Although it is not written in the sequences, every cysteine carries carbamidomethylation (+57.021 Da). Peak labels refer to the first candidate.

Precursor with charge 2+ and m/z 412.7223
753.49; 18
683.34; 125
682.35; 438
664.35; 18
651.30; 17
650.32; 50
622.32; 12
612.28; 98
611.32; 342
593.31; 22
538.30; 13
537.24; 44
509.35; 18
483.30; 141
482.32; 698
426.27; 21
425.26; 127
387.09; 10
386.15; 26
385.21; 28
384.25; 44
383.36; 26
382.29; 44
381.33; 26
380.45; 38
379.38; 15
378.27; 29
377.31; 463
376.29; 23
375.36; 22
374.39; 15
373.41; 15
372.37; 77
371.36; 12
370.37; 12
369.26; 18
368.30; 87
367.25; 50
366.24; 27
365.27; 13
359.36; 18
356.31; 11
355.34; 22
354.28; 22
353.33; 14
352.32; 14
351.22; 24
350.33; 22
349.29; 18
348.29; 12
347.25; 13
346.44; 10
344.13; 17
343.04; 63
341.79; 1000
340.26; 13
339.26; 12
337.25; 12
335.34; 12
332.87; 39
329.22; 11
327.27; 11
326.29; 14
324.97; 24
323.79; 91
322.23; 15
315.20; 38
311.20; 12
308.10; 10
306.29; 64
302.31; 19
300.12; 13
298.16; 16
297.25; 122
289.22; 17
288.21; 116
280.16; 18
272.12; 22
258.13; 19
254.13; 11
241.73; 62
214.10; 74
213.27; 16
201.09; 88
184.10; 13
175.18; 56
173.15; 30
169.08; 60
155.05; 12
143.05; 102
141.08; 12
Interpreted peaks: 175.18 y1 +R, 288.21 y2 +L, 425.26 y3 +H, 482.32 y4 +G, 241.73 y4^2+, 611.32 y5 +E, 682.35 y6 +A, 341.79 y6^2+, 377.31 y7^2+ +A, 143.05 b2 +AA, 214.10 b3 +A, 537.24 b6 +EGH, 650.32 b7 +L, 593.31 y5-H2O, 297.25 y5-H2O^2+, 368.30 y7-H2O^2+, 315.20 a4, 426.27 y3 isotope, 483.30 y4 isotope, 538.30 b6 isotope, 612.28 y5 isotope, 651.30 b7 isotope, 683.34 y6 isotope
Candidate: AAAEGHLR 0.99
Mods: none | Share of listed intensity explained: 72% | Measured neutral mass: 823.430 Da | Order not fixed by the main ion series: none

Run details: Origin (species): Trypanosoma cruzi Dm28c. The proteins were cleaved with trypsin. Instrument = LTQ Orbitrap XL ETD. Fragments were measured at unit resolution, so match them within 0.5 m/z.